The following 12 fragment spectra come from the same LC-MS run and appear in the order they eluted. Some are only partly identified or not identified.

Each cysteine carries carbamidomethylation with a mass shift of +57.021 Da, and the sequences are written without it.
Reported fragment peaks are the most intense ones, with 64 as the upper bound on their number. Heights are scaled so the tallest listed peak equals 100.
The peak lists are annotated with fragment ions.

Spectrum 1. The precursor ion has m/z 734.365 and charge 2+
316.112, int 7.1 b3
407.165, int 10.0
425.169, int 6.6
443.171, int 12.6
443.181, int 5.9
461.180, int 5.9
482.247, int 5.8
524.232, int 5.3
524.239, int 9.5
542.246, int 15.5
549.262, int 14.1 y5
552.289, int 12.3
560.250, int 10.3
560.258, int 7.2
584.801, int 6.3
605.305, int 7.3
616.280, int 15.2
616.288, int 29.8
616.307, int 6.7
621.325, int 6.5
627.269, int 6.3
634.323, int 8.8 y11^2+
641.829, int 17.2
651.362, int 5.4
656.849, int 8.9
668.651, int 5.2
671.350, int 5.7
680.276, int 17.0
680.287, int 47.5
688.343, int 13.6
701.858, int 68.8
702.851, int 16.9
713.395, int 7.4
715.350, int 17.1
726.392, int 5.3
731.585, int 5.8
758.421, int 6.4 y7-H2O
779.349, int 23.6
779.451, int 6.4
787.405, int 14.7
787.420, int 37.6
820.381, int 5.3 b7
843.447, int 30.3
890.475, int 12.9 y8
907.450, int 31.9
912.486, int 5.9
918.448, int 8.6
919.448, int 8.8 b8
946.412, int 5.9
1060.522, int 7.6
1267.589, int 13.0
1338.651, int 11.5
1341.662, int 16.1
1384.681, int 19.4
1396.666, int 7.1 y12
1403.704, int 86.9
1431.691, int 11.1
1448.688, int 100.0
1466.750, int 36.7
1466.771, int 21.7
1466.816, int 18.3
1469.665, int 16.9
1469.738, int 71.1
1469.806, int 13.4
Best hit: AEDYVNKVGTSER
P(correct): 90%
Calculated mass: 1466.7001 Da
Explained intensity: 6%
Cleavages seen: 6 of 12
Protein match: Valine--tRNA ligase (valS, A0A3M7L923)

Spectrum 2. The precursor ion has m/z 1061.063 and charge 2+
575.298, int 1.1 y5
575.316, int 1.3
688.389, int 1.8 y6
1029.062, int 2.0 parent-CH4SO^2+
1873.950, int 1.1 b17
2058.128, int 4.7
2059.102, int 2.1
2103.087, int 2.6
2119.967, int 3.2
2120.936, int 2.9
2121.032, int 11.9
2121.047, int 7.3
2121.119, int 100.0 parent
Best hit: IKVTPHHGGM[Oxidation]PYVLPTETK
P(correct): 60%
Alternatives: something unlisted (40%)

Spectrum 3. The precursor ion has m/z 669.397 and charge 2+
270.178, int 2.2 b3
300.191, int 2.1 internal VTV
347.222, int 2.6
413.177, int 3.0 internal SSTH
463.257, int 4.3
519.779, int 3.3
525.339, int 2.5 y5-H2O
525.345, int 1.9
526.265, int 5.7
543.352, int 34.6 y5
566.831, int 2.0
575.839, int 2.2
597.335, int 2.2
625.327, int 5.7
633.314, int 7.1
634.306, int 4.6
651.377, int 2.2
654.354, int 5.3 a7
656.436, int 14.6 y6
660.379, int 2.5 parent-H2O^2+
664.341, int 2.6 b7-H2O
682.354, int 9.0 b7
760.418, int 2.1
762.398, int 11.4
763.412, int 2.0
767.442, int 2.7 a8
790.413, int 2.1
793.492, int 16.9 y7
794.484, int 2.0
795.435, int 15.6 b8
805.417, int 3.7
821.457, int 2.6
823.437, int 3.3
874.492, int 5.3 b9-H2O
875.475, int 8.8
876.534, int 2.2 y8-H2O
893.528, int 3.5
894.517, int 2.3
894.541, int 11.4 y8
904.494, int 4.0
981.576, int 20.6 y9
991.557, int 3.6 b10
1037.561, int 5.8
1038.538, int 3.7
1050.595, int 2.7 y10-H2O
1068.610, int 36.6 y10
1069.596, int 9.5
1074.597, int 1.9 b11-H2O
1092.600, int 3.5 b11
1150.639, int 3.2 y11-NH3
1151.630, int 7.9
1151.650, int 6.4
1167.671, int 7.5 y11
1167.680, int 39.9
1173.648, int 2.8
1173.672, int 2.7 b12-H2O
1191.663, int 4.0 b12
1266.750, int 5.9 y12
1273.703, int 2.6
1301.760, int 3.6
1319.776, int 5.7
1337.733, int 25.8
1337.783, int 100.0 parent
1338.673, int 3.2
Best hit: AVVSSTHLPVTVK
P(correct): 99%
Calculated mass: 1336.7715 Da
Explained intensity: 61%
Cleavages seen: 11 of 12
Protein match: tRNA-dihydrouridine synthase (dusB, A0A3M7L5S2)

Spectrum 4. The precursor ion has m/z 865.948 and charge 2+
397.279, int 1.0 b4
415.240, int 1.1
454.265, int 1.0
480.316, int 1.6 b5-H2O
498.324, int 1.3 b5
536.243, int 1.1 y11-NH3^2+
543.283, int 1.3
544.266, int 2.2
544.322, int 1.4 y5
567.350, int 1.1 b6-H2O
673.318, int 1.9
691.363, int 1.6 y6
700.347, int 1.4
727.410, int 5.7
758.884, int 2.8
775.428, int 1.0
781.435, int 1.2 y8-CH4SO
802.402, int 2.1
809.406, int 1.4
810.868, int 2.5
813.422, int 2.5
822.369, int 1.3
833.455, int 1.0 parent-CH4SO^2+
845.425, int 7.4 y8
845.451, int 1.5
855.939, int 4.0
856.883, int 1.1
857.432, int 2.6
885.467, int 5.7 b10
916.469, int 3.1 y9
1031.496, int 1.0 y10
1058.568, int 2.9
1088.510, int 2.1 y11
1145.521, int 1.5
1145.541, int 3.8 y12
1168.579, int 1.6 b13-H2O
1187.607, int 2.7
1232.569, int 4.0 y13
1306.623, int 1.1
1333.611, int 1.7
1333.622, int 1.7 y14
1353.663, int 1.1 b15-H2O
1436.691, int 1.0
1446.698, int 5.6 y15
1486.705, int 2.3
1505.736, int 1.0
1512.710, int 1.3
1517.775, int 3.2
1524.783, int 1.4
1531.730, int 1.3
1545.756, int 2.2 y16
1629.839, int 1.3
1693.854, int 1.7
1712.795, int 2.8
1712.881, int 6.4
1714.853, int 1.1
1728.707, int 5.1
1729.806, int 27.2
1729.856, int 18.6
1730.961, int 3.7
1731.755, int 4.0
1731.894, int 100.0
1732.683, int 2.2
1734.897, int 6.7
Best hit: IAVLTSGGDAPGM[Oxidation]NAALR selected as M+1
P(correct): 90%
Calculated mass: 1728.8829 Da
Explained intensity: 17%
Cleavages seen: 11 of 17

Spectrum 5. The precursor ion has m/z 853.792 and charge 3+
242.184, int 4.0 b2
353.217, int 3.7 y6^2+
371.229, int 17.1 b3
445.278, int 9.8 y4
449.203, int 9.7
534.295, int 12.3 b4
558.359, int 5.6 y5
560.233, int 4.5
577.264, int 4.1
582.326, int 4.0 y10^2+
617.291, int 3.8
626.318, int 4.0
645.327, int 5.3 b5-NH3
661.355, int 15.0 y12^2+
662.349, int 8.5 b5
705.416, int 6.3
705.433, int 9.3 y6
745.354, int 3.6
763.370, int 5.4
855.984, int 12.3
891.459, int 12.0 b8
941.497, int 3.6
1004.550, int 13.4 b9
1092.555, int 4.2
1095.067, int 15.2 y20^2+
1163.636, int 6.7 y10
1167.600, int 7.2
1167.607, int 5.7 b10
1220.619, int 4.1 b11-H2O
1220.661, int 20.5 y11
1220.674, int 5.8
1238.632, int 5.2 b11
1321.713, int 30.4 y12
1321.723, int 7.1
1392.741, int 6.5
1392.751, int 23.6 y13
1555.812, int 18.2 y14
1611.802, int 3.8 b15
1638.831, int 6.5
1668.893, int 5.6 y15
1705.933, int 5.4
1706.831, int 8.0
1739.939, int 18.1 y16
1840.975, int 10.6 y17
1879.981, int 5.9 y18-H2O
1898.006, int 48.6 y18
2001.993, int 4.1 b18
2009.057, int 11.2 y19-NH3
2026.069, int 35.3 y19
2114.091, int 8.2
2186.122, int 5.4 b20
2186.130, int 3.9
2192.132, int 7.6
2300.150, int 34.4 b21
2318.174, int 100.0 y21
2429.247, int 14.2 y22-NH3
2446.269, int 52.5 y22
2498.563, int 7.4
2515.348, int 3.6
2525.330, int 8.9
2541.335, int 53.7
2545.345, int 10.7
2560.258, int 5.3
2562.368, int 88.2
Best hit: LKEYQGTALYATGNTDKFLANLK
P(correct): 99%
Calculated mass: 2558.3381 Da
Explained intensity: 66%
Cleavages seen: 19 of 22
Protein match: Uncharacterized protein (D1632_11715, A0A3M7L8K2)

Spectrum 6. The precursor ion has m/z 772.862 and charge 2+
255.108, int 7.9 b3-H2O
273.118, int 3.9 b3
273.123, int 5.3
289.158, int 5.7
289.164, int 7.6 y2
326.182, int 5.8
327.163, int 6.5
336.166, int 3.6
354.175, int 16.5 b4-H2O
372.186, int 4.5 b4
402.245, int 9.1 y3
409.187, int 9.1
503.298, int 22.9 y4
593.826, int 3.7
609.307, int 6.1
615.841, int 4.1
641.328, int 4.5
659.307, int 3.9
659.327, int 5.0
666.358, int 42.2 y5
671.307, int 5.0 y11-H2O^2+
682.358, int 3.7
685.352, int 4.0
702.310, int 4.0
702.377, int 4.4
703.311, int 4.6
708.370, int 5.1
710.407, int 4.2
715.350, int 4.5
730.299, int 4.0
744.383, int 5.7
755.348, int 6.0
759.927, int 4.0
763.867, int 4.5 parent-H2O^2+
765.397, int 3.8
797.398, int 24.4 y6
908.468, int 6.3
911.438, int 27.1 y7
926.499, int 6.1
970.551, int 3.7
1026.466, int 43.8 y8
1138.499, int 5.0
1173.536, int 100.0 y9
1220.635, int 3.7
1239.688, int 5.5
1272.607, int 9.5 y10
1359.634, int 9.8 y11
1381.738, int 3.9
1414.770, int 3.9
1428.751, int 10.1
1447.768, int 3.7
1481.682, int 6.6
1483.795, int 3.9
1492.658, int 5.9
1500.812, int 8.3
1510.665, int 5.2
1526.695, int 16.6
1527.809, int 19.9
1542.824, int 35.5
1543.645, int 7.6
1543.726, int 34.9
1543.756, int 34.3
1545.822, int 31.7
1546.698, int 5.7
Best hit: ANSVFDNMYTLNR
P(correct): 99%
Calculated mass: 1543.7089 Da
Explained intensity: 47%
Cleavages seen: 10 of 12
Protein match: TonB-dependent receptor (D1632_12670, A0A3M7L8W3)

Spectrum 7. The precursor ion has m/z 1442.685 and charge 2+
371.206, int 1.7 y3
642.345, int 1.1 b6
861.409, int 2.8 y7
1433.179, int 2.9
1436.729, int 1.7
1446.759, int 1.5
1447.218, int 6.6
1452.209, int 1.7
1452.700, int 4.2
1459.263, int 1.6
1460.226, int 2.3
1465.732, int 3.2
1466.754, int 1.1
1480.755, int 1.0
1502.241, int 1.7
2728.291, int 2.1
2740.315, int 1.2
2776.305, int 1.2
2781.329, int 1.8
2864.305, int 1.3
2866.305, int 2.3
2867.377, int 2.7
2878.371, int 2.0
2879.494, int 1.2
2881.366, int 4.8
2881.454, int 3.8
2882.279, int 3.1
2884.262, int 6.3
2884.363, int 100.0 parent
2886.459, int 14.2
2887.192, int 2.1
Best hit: VVTLNDTTFNLMIEDTTDPTEYHSK
P(correct): 60%
Alternatives: something unlisted (40%)

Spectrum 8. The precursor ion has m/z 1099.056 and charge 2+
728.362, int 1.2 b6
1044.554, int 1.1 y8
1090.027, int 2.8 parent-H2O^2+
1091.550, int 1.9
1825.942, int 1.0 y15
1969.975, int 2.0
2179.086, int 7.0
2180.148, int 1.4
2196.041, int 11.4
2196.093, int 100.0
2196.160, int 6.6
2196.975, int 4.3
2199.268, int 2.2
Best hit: ELEKNNPNVDFVFFSLER
P(correct): 60%
Alternatives: something unlisted (40%)

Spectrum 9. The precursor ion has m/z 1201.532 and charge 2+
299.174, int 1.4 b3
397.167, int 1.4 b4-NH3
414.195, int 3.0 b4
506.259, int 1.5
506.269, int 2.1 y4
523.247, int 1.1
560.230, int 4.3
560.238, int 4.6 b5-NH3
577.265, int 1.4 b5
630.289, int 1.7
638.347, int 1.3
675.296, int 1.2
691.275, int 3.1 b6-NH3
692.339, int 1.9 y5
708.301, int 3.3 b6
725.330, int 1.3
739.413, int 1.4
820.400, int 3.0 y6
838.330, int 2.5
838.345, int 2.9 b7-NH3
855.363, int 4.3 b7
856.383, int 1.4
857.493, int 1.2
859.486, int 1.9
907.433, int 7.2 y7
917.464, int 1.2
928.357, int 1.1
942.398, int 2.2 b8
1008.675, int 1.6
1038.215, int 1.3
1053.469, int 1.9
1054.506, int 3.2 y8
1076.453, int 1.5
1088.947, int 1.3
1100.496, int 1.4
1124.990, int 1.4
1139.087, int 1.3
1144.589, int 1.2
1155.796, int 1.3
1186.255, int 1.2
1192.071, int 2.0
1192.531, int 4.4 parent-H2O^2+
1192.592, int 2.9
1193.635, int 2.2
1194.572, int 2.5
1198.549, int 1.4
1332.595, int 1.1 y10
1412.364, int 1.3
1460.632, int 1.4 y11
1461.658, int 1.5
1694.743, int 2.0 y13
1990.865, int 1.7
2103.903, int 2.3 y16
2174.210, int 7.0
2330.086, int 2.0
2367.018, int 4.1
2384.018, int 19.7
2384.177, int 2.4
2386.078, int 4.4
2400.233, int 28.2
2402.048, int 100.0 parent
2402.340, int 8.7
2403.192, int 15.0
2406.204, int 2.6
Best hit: QVADYMFSQDYFSQWMDIK
P(correct): 99%
Calculated mass: 2401.0395 Da
Explained intensity: 51%
Cleavages seen: 12 of 18

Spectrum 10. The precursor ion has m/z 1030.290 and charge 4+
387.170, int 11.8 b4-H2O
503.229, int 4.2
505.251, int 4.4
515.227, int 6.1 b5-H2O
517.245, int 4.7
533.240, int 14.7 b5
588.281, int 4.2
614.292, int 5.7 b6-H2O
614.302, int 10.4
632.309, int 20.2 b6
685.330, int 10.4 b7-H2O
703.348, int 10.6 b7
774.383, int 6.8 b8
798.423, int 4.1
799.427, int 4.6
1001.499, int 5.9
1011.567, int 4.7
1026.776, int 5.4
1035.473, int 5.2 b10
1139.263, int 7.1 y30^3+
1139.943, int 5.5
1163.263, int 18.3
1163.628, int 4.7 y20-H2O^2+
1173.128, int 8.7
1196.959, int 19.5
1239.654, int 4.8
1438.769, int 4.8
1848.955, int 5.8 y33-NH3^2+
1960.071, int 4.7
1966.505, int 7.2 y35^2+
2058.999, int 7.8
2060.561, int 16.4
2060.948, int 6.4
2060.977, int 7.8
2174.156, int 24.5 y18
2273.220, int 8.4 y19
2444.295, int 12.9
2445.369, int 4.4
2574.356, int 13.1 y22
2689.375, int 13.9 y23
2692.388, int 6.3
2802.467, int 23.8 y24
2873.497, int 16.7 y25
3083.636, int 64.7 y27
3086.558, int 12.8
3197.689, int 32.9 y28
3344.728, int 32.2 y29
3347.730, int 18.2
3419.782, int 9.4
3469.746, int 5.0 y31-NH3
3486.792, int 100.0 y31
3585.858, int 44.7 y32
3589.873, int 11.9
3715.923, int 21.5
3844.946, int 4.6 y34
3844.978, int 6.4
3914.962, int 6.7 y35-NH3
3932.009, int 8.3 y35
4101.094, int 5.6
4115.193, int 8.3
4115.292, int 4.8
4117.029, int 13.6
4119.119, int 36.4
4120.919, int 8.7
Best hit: SVSMQVAAM[Oxidation]NPIALDETAVSQETIDKELEIERELLTK
P(correct): 90%
Calculated mass: 4117.0810 Da
Explained intensity: 60%
Cleavages seen: 14 of 36
Protein match: Elongation factor Ts (tsf, A0A3M7L7Q4)

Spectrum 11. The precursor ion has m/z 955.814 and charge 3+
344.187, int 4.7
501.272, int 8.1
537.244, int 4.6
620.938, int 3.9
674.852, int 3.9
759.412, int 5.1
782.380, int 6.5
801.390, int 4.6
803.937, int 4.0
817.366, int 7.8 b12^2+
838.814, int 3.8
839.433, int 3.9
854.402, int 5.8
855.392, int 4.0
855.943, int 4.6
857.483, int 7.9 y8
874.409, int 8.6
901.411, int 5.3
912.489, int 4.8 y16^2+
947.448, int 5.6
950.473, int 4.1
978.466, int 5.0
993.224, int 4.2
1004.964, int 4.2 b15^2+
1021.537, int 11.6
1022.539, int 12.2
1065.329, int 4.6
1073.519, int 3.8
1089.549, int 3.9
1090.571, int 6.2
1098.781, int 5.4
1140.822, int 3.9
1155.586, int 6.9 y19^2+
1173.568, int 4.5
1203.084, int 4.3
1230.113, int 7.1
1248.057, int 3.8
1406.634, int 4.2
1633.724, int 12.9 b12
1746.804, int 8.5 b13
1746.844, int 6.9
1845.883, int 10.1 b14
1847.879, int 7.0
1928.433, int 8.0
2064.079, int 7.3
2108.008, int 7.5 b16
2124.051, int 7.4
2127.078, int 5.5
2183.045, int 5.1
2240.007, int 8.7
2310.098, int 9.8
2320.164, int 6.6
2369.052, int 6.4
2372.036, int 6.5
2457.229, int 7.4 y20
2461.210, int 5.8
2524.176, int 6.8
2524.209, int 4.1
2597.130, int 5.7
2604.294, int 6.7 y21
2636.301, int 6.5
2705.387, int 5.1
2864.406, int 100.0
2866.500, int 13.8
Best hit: NFFFWHYHPEVELVYVEAVNGIR
P(correct): 90%
Calculated mass: 2864.4075 Da
Explained intensity: 17%
Cleavages seen: 9 of 22

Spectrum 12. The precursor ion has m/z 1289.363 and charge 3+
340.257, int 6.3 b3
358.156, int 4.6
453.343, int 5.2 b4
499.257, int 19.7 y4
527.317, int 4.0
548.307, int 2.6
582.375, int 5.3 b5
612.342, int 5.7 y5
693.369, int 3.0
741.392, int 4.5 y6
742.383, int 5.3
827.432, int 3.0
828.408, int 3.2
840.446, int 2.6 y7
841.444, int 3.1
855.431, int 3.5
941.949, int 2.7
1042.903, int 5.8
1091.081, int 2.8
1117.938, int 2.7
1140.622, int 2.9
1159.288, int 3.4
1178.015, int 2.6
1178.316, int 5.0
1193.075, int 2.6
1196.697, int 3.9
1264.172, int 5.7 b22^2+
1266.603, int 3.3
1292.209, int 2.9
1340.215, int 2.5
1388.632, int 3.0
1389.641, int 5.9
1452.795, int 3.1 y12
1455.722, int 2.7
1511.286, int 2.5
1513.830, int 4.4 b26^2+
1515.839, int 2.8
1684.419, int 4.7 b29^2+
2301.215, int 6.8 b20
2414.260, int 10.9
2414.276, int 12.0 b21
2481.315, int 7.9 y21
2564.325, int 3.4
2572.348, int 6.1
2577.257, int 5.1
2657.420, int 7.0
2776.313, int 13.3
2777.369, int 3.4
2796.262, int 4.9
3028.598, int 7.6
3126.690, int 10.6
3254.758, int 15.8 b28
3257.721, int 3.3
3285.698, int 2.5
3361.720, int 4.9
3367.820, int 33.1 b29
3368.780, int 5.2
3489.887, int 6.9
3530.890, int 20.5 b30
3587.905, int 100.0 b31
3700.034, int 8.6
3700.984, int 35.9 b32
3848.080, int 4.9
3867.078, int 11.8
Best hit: LLIIEVDDLDFVEKPEDFGLILEKIEVELYGLF
P(correct): 90%
Calculated mass: 3865.0580 Da
Explained intensity: 58%
Cleavages seen: 14 of 32
Protein match: Deoxynucleoside kinase (D1631_12680, A0A3M7TKJ7)

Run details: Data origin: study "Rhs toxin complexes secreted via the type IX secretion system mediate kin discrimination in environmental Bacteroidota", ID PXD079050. Sample source (organism): Chryseobacterium nematophagum. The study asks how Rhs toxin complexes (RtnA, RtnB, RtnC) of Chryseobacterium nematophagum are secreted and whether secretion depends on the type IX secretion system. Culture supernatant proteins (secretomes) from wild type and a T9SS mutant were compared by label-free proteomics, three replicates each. Conditions of this sample: material: culture supernatant (secreted proteins); time: overnight culture; extract: TCA precipitation. Enzymatic digestion was performed using trypsin. Measurements were performed with timsTOF HT as the instrument.